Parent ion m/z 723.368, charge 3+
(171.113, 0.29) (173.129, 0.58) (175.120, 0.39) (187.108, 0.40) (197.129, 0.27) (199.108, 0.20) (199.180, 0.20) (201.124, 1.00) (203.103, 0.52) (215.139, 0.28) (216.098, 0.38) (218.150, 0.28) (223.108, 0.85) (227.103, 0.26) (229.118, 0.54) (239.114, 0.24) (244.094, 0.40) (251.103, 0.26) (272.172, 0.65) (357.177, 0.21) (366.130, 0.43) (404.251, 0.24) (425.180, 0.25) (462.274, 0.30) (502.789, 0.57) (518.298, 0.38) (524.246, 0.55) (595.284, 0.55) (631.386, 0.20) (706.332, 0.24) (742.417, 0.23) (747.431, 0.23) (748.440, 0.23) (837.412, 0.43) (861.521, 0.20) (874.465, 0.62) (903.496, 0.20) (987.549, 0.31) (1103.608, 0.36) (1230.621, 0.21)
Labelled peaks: 218.150 -> y2 +AK, 404.251 -> y3 +K[+58.0055], 518.298 -> y4 +N, 874.465 -> y7 +DQL, 987.549 -> y8 +L, 239.114 -> b2 +HT, 425.180 -> b4 +DA, 524.246 -> b5 +V, 595.284 -> b6 +A, 837.412 -> b8 +EL, 201.124 -> y2-NH3, 742.417 -> y6-NH3, 357.177 -> internal DQL
Possible identities:
1. HTDAVAELTDQLDQLNK[+58.0055]AK	0.75
Precursor neutral mass: 2167.082 Da

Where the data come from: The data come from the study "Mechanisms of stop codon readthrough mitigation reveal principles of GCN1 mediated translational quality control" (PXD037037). Species in the dataset: Caenorhabditis elegans and Homo sapiens. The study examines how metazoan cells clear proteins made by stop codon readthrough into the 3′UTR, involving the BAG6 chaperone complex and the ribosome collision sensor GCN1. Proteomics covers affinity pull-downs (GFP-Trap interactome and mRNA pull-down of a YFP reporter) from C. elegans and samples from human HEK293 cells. Digestion of the proteins employed trypsin. These are HCD spectra acquired on Q Exactive HF.